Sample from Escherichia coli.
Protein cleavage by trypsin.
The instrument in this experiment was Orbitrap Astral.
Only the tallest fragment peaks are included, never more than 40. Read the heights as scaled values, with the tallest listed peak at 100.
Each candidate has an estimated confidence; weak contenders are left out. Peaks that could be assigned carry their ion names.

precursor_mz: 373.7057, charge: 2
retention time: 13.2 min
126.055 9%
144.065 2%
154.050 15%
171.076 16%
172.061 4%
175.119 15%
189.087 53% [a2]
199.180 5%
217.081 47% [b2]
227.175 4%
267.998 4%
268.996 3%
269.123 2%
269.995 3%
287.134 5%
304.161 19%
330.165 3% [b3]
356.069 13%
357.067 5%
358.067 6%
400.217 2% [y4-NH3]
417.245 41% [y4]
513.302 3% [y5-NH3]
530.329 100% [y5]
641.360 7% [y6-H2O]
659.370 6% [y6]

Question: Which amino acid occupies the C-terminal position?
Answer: Lysine, i.e. K.

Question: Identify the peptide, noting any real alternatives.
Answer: SEIGNVK
Confidence in the match: highly likely
Next best: none close

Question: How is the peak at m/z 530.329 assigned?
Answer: mz=530.329; ion=y5; description=the last 5 residues (IGNVK), charge 1+

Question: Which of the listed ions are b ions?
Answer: b2 and b3.

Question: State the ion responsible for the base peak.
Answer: For m/z 530.329, the assignment is y5: the last 5 residues (IGNVK), charge 1+.

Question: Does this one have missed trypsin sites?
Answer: No missed sites.